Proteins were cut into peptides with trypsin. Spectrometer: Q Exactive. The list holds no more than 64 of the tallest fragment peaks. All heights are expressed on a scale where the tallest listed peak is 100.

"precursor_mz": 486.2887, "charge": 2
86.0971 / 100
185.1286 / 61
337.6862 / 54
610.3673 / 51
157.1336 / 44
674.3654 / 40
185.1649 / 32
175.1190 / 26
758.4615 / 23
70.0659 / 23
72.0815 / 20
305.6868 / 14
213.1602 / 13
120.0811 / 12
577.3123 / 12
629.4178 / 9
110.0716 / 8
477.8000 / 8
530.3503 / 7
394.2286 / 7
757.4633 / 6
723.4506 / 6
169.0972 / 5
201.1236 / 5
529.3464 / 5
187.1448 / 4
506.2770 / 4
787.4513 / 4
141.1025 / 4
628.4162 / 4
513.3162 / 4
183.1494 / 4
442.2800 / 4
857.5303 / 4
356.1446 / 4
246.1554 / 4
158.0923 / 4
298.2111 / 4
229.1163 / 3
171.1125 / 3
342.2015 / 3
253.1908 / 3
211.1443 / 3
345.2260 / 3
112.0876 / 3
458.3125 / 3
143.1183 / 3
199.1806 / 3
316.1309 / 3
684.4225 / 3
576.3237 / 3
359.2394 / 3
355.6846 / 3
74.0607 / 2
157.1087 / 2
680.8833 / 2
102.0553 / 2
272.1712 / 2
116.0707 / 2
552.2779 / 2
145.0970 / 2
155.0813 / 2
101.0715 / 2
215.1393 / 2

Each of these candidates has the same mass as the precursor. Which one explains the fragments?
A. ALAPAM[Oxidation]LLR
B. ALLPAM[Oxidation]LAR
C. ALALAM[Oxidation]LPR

B; ALLPAM[Oxidation]LAR.

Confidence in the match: very high, 99%
What each peak is: 175.1190 y1 +R; 246.1554 y2 +A; 359.2394 y3 +L; 506.2770 y4 +M[Oxidation]; 577.3123 y5 +A; 674.3654 y6 +P; 337.6862 y6++; 787.4513 y7 +L; 394.2286 y7++; 185.1286 b2 +AL; 298.2111 b3 +L; 157.1087 y1-H2O; 158.0923 y1-NH3; 442.2800 y4-CH4SO; 513.3162 y5-CH4SO; 610.3673 y6-CH4SO; 305.6868 y6-CH4SO++; 723.4506 y7-CH4SO; 157.1336 a2; 141.1025 PA-CO internal; 169.0972 PA internal; 183.1494 LP-CO internal; 211.1443 LP internal; 316.1309 PAM[Oxidation] internal; 70.0659 Imm-P; 86.0971 Imm-L/I; 112.0876 Imm-R-NH3
Apparently also in the isolation window: IVEVALVAR (2+), giving 213.1602 b2; 342.2015 b3; 345.2260 y3; 529.3464 y5; 628.4162 y6